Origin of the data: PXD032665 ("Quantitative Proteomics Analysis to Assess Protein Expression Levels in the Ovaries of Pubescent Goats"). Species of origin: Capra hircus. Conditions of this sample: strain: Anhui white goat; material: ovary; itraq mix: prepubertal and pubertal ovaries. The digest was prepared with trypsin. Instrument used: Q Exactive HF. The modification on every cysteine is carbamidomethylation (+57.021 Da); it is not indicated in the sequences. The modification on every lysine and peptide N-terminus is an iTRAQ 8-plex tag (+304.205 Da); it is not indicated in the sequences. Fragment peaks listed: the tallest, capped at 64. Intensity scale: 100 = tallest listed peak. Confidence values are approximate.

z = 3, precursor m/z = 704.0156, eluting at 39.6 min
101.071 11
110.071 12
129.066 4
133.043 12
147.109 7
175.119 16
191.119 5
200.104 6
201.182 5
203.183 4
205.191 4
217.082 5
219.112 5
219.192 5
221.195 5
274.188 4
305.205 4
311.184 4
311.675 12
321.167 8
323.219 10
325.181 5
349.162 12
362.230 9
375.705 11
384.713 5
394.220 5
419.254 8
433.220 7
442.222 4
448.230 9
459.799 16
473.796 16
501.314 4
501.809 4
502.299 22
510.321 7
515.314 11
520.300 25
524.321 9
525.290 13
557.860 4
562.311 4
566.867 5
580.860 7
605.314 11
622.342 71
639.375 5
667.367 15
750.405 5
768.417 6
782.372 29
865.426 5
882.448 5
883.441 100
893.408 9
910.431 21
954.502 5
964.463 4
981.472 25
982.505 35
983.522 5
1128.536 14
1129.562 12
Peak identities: {"y1": 175.119, "y2": 274.188, "y5": 525.290, "y6": 622.342, "y6^2": 311.675, "y7": 782.372, "y8": 910.431, "y9": 981.472, "y10": 1128.536, "b1": 362.230, "b2": 419.254, "b3": 520.300, "b4": 667.367, "b5": 768.417, "b6": 883.441, "b7": 982.505, "y3-NH3": 394.220, "y6-NH3": 605.314, "y8-NH3": 893.408, "b3-H2O": 502.299, "b5-H2O": 750.405, "b6-H2O": 865.426, "a4": 639.375, "int FA-CO": 191.119, "int AQ": 200.104, "int TD": 217.082, "int FA": 219.112, "int PGGH": 349.162, "int PGGHV": 448.230, "imm. Q": 101.071, "imm. H": 110.071, "imm. C(cam)": 133.043}
Likeliest peptide: GGTFTDVFAQCPGGHVR
Estimated probability: 99%
Other contenders: none
PTMs: only the fixed ones; Theoretical neutral mass: 2109.0369 Da; Mass error: -5.6 ppm; Matched intensity: 72%; Backbone bonds with an ion: 14 of 16; From protein: 5-oxoprolinase, ATP-hydrolysing (OPLAH, A0A452EWT7); Protein's organism: Capra hircus; Residues whose order the peaks leave open: G13-H15